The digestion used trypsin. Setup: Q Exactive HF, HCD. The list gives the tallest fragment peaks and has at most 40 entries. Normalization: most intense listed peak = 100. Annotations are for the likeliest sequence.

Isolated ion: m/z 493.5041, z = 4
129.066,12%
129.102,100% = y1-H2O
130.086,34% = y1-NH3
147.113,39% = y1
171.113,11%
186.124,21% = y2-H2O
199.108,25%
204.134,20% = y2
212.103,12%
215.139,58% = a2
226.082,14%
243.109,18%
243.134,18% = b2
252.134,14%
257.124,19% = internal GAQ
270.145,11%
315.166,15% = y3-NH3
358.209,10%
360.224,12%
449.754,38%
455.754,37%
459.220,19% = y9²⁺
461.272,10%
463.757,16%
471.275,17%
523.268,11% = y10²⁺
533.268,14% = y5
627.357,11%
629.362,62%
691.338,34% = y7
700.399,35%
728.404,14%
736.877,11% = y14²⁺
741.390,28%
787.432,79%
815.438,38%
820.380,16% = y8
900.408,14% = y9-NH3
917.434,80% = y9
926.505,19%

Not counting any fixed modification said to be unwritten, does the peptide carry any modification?
No modifications to list.

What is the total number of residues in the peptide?
Its length is 19 residues.

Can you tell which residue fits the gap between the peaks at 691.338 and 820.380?
Spacing 129.042 -> glutamate (E), residue mass 129.043.

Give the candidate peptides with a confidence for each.
1) IEGAQNQGKKPEGTSNQGK - very high

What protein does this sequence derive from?
Ribosome-binding protein 1 (Rrbp1, Q99PL5), residues 432 to 450.